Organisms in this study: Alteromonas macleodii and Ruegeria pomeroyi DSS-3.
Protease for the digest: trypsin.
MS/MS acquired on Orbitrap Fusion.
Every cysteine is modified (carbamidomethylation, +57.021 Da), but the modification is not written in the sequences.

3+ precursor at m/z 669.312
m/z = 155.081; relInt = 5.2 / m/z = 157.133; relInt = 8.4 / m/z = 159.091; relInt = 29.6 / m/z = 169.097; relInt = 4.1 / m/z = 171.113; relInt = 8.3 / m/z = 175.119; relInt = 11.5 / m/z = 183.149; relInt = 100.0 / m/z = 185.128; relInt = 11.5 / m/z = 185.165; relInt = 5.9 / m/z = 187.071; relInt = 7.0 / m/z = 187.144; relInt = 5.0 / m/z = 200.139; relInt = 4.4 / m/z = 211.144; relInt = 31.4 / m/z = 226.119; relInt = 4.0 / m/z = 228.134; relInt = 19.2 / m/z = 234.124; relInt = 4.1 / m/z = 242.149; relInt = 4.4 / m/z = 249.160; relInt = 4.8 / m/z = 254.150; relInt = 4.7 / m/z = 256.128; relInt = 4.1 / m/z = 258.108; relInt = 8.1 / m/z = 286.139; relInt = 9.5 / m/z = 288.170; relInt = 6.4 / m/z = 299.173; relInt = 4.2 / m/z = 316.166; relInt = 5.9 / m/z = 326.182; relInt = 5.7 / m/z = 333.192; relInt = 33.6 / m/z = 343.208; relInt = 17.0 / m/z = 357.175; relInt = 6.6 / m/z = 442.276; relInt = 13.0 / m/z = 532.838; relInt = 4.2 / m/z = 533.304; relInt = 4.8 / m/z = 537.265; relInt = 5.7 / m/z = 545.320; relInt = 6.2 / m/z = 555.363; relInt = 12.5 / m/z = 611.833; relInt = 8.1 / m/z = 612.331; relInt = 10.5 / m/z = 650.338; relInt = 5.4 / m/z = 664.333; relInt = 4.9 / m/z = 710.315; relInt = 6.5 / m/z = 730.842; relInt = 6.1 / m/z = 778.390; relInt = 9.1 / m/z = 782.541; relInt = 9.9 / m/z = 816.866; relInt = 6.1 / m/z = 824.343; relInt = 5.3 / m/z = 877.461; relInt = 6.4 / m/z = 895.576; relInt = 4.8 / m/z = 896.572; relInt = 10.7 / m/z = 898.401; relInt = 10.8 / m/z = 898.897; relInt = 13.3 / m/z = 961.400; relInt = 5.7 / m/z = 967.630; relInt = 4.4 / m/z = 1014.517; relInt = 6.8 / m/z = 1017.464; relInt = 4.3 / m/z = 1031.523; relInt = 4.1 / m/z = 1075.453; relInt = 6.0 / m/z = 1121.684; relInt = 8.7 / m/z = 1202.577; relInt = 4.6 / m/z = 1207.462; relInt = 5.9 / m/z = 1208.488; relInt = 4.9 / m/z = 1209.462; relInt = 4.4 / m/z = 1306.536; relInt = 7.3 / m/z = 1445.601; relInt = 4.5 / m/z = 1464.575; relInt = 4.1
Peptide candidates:
1. PIYGDNGSGMHVNMSIWK | 0.99
Elemental formula: C88H132N24O26S2
Intensity explained: 44%
Bond coverage: 9 of 17
Source protein: Glutamine synthetase (glnA, Q5LR37)
Observed mass: 2004.914 Da
Stretches of unproven order: P1-I2, G4-D5, N6-S8, G9-M10, N13-M14, S15-I16, W17-K18
Annotation:
  159.091 imm. W
  183.149 a2
  211.144 b2
  316.166 y2-NH3
  333.192 y2
  533.304 y4
  730.842 y13++
  778.390 y6
  816.866 y15++
  877.461 y7
  898.401 y16++
  898.897 y16++ isotope
  1014.517 y8
  1202.577 y10